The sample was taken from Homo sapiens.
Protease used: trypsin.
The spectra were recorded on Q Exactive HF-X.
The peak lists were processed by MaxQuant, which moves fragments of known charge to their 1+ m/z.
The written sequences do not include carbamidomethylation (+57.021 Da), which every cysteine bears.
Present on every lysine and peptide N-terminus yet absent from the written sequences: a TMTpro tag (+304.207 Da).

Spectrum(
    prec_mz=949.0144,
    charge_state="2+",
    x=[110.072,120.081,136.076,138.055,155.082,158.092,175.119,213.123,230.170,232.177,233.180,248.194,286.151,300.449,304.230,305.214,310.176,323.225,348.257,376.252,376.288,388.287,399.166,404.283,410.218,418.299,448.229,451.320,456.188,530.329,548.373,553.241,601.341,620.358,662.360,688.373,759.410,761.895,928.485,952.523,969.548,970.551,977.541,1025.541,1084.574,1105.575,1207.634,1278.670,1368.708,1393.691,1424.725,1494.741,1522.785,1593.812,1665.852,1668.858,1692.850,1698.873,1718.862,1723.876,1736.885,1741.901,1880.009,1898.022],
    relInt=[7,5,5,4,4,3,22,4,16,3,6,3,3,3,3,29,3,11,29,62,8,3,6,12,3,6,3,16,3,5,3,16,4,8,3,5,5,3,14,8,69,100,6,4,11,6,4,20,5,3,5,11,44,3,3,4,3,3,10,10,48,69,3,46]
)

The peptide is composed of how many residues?
Number of residues: 16.

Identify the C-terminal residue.
R, arginine.

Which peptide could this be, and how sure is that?
1. APGPWDPLASAAGVQR (prob. 0.99)

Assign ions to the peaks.
y1-NH3: 158.092
y1: 175.119
y2-NH3: 286.151
intact tag: 305.214
a1: 348.257
b1: 376.252
int(PWD): 399.166
int(GPWD): 456.188
b3: 530.329
int(PGPWD): 553.241
y6: 601.341
y7: 688.373
y8: 759.410
b6: 928.485
y10-NH3: 952.523
y10: 969.548
b7: 1025.541
y11: 1084.574
b10-H2O: 1278.670
y14: 1424.725